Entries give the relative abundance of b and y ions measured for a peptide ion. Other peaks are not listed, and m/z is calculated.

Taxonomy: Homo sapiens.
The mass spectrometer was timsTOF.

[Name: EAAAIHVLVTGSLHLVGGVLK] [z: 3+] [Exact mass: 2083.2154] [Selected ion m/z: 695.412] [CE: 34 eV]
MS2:
(343.161,68) b(4)
(346.690,8) b(7) 2+
(456.245,63) b(5)
(473.308,69) y(5)
(572.377,42) y(6)
(593.304,89) b(6)
(685.461,58) y(7)
(692.373,47) b(7)
(696.932,23) y(14) 2+
(746.466,59) y(15) 2+
(805.457,74) b(8)
(814.996,60) y(16) 2+
(822.520,100) y(8)
(1079.657,21) y(11)
(1180.705,36) y(12)
(1392.857,10) y(14)

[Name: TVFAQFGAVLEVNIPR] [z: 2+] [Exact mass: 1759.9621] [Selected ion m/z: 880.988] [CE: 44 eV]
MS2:
(272.172,100) y(2)
(348.192,80) b(3)
(419.229,100) b(4)
(598.367,92) y(5)
(822.414,56) b(8)
(840.494,64) y(7)
(939.562,80) y(8)
(1067.621,27) y(10)
(1163.609,33) b(11)
(1214.689,39) y(11)

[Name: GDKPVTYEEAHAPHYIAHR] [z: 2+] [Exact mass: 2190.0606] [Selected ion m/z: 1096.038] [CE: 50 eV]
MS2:
(497.272,92) b(5)
(598.320,48) b(6)
(659.362,91) y(5)
(761.383,60) b(7)
(893.474,40) y(7)
(964.511,100) y(8)
(1101.570,15) y(9)
(1172.607,56) y(10)
(1298.601,92) b(12)

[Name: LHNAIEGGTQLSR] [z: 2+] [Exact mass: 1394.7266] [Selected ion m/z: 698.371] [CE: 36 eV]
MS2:
(251.150,68) b(2)
(365.193,58) b(3)
(375.235,16) y(3)
(436.230,38) b(4)
(503.294,14) y(4)
(549.314,51) b(5)
(604.341,10) y(5)
(661.363,52) y(6)
(678.357,23) b(6)
(718.384,45) y(7)
(735.378,17) b(7)
(792.400,7) b(8)
(847.427,54) y(8)
(893.448,12) b(9)
(960.511,28) y(9)
(1031.548,53) y(10)
(1145.591,100) y(11)
(1282.650,15) y(12)

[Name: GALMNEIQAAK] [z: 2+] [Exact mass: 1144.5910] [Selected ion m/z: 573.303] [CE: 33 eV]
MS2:
(289.187,25) y(3)
(417.246,94) y(4)
(530.330,24) y(5)
(616.276,52) b(6)
(659.372,42) y(6)
(773.415,100) y(7)
(904.456,41) y(8)
(928.456,30) b(9)

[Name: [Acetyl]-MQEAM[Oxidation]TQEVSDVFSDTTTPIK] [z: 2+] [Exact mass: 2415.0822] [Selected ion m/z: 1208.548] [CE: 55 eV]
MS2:
(357.250,46) y(3)
(458.297,99) y(4)
(559.345,100) y(5)
(660.393,75) y(6)
(862.452,78) y(8)
(1009.520,78) y(9)

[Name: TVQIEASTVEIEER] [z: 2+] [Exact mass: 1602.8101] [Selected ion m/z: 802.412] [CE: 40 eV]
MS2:
(201.123,35) b(2)
(304.162,41) y(2)
(329.182,77) b(3)
(433.204,65) y(3)
(442.266,62) b(4)
(546.288,61) y(4)
(571.309,57) b(5)
(642.346,12) b(6)
(675.331,90) y(5)
(729.378,29) b(7)
(774.399,24) y(6)
(875.447,37) y(7)
(962.479,90) y(8)
(1033.516,100) y(9)
(1058.536,17) b(10)
(1162.559,46) y(10)
(1275.643,42) y(11)
(1403.701,8) y(12)

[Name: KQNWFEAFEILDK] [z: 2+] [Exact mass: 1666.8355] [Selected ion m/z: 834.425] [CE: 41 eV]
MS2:
(257.161,41) b(2)
(371.204,48) b(3)
(375.224,72) y(3)
(488.308,31) y(4)
(557.283,68) b(4)
(617.350,86) y(5)
(704.352,100) b(5)
(764.419,73) y(6)
(833.394,63) b(6)
(835.456,14) y(7)
(904.431,62) b(7)
(964.499,49) y(8)
(1051.500,35) b(8)
(1111.567,32) y(9)
(1180.542,48) b(9)
(1293.626,36) b(10)
(1297.646,71) y(10)
(1411.689,28) y(11)

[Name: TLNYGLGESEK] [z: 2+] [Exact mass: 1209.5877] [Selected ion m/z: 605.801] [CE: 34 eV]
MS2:
(492.245,50) b(4)
(549.251,36) y(5)
(549.267,100) b(5)
(719.357,26) y(7)
(719.372,73) b(7)
(882.420,69) y(8)
(996.463,7) y(9)